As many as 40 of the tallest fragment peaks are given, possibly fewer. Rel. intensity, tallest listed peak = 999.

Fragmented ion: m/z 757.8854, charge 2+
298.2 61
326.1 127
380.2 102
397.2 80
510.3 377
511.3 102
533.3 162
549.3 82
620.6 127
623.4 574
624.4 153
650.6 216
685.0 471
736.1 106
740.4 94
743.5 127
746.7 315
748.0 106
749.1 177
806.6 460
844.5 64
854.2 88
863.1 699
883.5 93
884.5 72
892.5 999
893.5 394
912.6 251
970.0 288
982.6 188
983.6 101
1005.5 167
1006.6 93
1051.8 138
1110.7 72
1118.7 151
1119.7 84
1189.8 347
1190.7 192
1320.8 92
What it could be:
- (+57.02)-HMALLPYVKEEQ (confidence 65%)
- H(+57.02)MALLPYVKEEQ (confidence 25%)
Species: Staphylococcus aureus
Assignments (best match): 298.2 = a2, 326.1 = b2, 380.2 = b3-NH3, 397.2 = b3, 510.3 = b4, 511.3 = b4 isotope, 533.3 = y4, 620.6 = b10^2, 623.4 = b5, 624.4 = b5 isotope, 685.0 = b11^2, 749.1 = parent-H2O^2, 883.5 = b7, 892.5 = y7, 893.5 = y7 isotope, 982.6 = b8, 983.6 = b8 isotope, 1005.5 = y8, 1006.6 = y8 isotope, 1110.7 = b9, 1118.7 = y9, 1119.7 = y9 isotope, 1189.8 = y10, 1190.7 = y10 isotope, 1320.8 = y11

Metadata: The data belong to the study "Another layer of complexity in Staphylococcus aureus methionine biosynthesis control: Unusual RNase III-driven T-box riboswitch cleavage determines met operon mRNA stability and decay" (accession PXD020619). The sample is from Staphylococcus aureus subsp. aureus str. Newman. Conditions of this sample: strain: Newman; material: cells; medium: chemically defined medium without methionine; treatment: methionine addition after methionine deprivation; dose: 10 mM methionine. Digestion enzyme: trypsin. Low-resolution MS/MS; allow 0.5 m/z on fragment masses.